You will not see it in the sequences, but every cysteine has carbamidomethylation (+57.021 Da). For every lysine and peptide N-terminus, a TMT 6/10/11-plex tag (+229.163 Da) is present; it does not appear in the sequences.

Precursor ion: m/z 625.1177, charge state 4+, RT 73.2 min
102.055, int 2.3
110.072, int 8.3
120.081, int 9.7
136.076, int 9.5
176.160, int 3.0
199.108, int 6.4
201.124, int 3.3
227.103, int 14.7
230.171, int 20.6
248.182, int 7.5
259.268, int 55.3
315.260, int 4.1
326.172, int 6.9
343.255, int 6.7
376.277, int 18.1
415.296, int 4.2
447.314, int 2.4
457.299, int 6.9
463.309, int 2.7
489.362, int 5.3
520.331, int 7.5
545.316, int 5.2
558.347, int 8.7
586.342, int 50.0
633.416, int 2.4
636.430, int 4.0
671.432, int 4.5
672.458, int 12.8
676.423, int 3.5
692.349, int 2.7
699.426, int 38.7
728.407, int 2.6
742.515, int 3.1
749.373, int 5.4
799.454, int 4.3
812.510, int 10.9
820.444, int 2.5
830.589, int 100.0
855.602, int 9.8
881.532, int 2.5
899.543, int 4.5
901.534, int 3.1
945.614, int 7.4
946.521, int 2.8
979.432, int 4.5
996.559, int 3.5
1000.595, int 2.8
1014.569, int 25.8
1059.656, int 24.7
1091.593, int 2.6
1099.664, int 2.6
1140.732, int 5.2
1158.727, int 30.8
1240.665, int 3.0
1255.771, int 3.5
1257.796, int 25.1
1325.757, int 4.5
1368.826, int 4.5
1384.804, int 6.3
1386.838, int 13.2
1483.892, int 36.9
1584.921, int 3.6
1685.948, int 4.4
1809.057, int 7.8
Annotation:
376.277  y1
830.589  y3
945.614  y4
1059.656  y5
1158.727  y6
1257.796  y7
1386.838  y8
1483.892  y9
1685.948  y11
343.255  b1
457.299  b2
586.342  b3
699.426  b4
812.510  b5
899.543  b6
1014.569  b7
1240.665  b9
1368.826  y8-H2O
881.532  b6-H2O
996.559  b7-H2O
315.260  a1
558.347  a3
671.432  a4
199.108  internal-PE-CO
201.124  internal-LS
227.103  internal-PE
326.172  internal-PEV
102.055  immonium E
230.171  cleaved tag
Possible identities:
1) LNELLSDPEVVNDPKK (confidence 99%)
Modified residues: only the fixed ones | Calculated mass: 2496.4408 Da | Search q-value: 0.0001 | Measured neutral mass: 2496.442 Da

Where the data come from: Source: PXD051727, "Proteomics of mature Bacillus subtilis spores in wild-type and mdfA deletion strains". The specimen is from Bacillus subtilis PY79. The proteins had been digested by trypsin. Instrument of acquisition: Orbitrap Fusion.